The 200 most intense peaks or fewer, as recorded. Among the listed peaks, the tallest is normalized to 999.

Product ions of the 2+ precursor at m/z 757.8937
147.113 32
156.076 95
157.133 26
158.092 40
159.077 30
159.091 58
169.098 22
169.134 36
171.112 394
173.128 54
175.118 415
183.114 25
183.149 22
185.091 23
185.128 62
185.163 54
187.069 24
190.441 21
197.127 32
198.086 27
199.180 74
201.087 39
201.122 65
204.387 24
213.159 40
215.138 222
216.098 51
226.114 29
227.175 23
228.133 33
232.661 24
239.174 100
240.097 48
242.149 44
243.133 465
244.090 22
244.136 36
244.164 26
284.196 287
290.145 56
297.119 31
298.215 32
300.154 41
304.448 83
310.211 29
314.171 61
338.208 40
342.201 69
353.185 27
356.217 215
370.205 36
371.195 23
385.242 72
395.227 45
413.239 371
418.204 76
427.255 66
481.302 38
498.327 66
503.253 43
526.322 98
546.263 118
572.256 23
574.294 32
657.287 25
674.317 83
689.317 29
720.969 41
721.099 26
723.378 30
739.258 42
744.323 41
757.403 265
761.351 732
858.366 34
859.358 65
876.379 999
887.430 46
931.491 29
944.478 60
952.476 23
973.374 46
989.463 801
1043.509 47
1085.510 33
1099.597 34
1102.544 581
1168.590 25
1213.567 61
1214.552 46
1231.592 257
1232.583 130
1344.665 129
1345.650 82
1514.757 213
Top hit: AVLELIDSQQQDR - firm
Mods: none | Molecular formula: C63H107N19O24 | Monoisotopic mass: 1513.7736 Da | Precursor mass error: -0.5 ppm | Matched intensity: 73% | Cleavages seen: 11 of 12 | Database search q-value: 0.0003 | Protein match: Nucleoporin NUP188 (NUP188, Q5SRE5) | Protein positions: 961-973 | Protein's organism: Homo sapiens | Specificity: one end was not made by the enzyme
Peak labels: 158.092: y1-NH3; 171.112: b2; 175.118: y1; 185.163: internal VL-CO; 198.086: internal SQ-H2O; 199.180: internal LI-CO; 213.159: internal VL; 215.138: internal LE-CO; 216.098: internal SQ; 227.175: internal LI; 243.133: internal LE; 244.090: internal QD; 244.136: internal LE iso1; 284.196: b3; 290.145: y2; 338.208: internal LEL-H2O; 342.201: internal VLE; 356.217: internal LEL; 385.242: a4; 395.227: b4-H2O; 413.239: b4; 418.204: y3; 498.327: a5; 526.322: b5; 546.263: y4; 657.287: y5-NH3; 674.317: y5; 744.323: y6-NH3; 761.351: y6; 858.366: y7-H2O; 859.358: y7-NH3; 876.379: y7; 989.463: y8; 1085.510: y9-NH3; 1102.544: y9; 1213.567: y10-H2O; 1214.552: y10-NH3; 1231.592: y10; 1344.665: y11

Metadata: The sample was taken from Homo sapiens. Proteins were subjected to digestion with trypsin. Tandem mass spectra were obtained on Q Exactive HF. The peak lists were processed by MaxQuant, which moves fragments of known charge to their 1+ m/z.